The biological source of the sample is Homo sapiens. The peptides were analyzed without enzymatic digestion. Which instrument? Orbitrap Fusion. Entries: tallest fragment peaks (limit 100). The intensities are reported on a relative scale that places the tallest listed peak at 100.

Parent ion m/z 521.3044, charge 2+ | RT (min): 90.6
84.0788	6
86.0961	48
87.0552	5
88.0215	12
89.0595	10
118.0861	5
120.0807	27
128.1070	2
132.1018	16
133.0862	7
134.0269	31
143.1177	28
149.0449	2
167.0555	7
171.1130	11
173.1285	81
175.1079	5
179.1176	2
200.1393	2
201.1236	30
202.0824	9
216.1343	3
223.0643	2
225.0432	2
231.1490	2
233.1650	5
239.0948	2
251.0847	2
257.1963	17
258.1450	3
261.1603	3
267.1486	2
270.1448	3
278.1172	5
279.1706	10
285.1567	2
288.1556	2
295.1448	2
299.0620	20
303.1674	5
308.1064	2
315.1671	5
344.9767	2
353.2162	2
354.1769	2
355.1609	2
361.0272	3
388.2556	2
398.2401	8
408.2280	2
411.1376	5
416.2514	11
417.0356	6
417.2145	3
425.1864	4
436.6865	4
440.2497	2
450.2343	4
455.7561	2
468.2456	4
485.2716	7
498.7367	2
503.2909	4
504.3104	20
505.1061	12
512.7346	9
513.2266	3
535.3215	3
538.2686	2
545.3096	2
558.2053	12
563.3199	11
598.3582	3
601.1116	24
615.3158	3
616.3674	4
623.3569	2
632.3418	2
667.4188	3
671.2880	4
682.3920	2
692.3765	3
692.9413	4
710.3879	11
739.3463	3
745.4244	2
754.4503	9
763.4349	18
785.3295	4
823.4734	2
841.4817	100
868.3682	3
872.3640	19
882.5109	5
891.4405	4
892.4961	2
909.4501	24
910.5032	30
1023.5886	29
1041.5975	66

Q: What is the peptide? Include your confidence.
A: SLSSKLFFI (99%)

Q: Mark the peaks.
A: 841.4817 y7 | 173.1285 a2 | 1041.5975 precursor | 86.0961 Imm-L/I | 201.1236 b2 | 910.5032 b8 | 120.0807 Imm-F | 763.4349 b7 | 132.1018 y1 | 416.2514 internal-LSSK | 279.1706 y2 | 754.4503 y6 | 485.2716 b5-H2O | 882.5109 a8 | 303.1674 internal-SSK | 616.3674 b6 | 216.1343 internal-SK | 261.1603 y2-H2O | 667.4188 y5 | 270.1448 b3-H2O | 598.3582 b6-H2O | 892.4961 b8-H2O | 455.7561 b8^2 | 823.4734 y7-H2O | 288.1556 b3 | 295.1448 internal-FF | 745.4244 b7-H2O | 267.1486 internal-FF-CO | 285.1567 internal-SSK-H2O | 408.2280 y3-H2O

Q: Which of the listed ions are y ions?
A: y1, y2, y5, y6 and y7.

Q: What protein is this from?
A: Intermembrane lipid transfer protein VPS13A (VPS13A, Q96RL7), residues 1933 to 1941.